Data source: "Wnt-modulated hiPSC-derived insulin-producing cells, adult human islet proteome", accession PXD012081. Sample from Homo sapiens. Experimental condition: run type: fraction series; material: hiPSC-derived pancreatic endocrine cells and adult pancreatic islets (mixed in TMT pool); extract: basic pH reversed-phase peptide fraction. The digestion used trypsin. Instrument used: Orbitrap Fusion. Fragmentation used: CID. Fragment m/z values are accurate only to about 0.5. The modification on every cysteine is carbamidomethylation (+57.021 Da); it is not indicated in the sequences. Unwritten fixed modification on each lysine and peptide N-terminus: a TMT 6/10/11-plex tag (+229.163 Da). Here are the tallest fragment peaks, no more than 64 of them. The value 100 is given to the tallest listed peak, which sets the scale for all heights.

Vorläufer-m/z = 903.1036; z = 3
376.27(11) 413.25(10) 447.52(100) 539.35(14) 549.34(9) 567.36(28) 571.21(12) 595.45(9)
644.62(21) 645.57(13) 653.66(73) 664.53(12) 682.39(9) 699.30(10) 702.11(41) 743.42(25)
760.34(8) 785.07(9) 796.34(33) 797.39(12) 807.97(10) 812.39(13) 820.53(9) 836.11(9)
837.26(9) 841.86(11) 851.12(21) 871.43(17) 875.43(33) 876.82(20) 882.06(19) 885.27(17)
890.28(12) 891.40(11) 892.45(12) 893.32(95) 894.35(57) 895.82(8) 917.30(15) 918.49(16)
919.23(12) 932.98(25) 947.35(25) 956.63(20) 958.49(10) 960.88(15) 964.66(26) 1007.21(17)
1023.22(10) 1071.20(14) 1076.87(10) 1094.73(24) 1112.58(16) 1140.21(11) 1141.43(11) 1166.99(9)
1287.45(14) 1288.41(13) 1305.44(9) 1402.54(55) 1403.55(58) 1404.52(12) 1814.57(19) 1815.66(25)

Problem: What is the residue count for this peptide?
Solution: 19 amino acid residues.

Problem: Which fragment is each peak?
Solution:
376.27 y1 +K
699.30 y3 +CY
796.34 y4 +P
893.32 y5 +P
447.52 y5 2+
1007.21 y6 +N
1305.44 y9 +PNS
653.66 y9 2+
1071.20 y16 2+
567.36 b3 +HSI
1287.45 b9
1402.54 b10 +D
702.11 b10 2+
851.12 b13 2+ +PNS
1814.57 b14 +N
956.63 b15 2+ +P
1166.99 b18 2+ +PCY
875.43 y5-H2O
1403.55 y10-NH3
549.34 b3-H2O
841.86 b13-H2O 2+
947.35 b15-H2O 2+
539.35 y2 or a3
797.39 y4 iso1
894.35 y5 iso1
1288.41 b9 iso1
1404.52 y10-NH3 iso1
1815.66 b14 iso1

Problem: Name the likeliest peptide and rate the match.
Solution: HSIPSEMEFDPNSNPPCYK - near certain, 99%

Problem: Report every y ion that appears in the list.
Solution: y1, y3, y4, y5, y6, y9 and y16.

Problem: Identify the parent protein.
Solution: DNA-directed RNA polymerase II subunit RPB7 (POLR2G, P62487), residues 111 to 129.

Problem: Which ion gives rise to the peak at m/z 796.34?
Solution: At m/z 796.34 the ion is y4, which denotes the last 4 residues (PCYK), charge 1+.

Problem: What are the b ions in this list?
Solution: b3, b9, b10, b13, b14, b15 and b18.